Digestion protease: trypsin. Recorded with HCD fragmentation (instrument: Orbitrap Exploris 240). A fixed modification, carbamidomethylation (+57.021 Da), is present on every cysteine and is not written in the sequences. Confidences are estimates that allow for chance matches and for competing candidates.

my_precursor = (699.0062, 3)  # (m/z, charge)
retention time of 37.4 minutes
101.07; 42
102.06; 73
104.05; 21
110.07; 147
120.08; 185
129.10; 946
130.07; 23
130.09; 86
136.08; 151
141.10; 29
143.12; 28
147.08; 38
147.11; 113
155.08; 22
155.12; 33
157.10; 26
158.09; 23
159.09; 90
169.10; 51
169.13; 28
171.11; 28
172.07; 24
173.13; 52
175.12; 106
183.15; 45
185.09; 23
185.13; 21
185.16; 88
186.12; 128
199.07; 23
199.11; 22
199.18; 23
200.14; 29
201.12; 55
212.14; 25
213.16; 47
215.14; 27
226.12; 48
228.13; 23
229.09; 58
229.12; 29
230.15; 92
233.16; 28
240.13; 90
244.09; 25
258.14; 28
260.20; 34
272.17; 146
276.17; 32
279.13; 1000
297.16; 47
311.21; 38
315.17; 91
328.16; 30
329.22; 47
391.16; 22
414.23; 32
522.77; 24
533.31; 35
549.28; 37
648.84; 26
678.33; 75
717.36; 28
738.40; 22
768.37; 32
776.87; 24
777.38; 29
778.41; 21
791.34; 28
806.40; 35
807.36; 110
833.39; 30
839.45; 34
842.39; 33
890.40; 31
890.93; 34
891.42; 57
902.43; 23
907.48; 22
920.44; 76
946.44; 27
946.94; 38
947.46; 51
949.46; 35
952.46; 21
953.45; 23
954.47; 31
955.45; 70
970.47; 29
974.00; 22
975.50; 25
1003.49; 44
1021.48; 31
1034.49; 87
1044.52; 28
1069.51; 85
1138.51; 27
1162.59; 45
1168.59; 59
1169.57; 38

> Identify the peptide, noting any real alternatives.
GKEVENFEKNLEECITR
Certainty: confident
Could also be: nothing close

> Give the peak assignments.
102.06 immonium E, 120.08 immonium F, 158.09 y1-17, 169.10 b2-17, 175.12 y1, 186.12 b2, 199.11 b4-17^2, 276.17 y2, 297.16 b3-18, 315.17 b3, 391.16 internal ENF, 414.23 b4, 549.28 y4, 678.33 y5, 768.37 y12-17^2, 776.87 y12^2, 777.38 y12^2 iso1, 807.36 y6, 890.93 y14^2, 902.43 y7-18, 920.44 y7, 946.44 y15-18^2, 946.94 y15-17^2, 955.45 y15^2, 1034.49 y8, 1162.59 y9

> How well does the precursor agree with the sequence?
Calc. m/z 699.0090, error -4.0 ppm.

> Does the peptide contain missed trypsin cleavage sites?
Yes, 2; the enzyme did not cut after K2 and K9.

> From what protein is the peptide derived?
LINE-1 retrotransposable element ORF1 protein (L1RE1, Q9UN81), residues 63 to 79.